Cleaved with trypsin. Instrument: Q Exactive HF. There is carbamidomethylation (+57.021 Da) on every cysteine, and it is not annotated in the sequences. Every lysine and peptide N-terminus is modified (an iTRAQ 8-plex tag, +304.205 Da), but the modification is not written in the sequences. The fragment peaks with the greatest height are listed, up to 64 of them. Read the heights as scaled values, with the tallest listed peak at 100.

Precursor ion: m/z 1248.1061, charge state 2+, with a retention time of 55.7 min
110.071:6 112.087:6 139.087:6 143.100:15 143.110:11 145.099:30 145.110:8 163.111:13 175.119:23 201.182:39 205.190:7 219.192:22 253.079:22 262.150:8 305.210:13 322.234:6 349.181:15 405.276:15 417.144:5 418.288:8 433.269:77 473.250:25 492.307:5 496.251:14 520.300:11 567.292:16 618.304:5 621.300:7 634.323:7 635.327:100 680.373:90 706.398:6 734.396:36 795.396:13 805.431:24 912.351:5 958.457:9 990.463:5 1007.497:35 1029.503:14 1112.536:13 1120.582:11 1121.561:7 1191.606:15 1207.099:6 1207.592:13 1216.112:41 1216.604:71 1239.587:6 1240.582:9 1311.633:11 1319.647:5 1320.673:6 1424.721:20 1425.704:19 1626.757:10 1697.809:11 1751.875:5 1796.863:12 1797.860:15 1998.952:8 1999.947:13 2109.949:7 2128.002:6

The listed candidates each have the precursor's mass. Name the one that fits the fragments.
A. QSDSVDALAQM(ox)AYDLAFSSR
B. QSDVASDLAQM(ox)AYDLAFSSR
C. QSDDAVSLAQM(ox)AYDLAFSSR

B.

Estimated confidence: 0.99
Assigned peaks: immonium R-NH3 at 112.09, y1 at 175.12, y2 at 262.15, tag ion at 305.21, y3 at 349.18, a1 at 405.28, b1 at 433.27, a2 at 492.31, y4 at 496.25, b2 at 520.30, y5 at 567.29, b3-NH3 at 618.30, b3 at 635.33, y6 at 680.37, a4 at 706.40, b4 at 734.40, y7 at 795.40, b5 at 805.43, y8 at 958.46, b7-NH3 at 990.46, b7 at 1007.50, y9 at 1029.50, y10-CH4SO at 1112.54, b8 at 1120.58, b9 at 1191.61, precursor-NH3(2+) at 1239.59, y11-CH4SO at 1240.58, y12-CH4SO at 1311.63, y16-CH4SO at 1697.81, y17-CH4SO at 1796.86, y17-CH4SO+i at 1797.86, b16 at 1999.95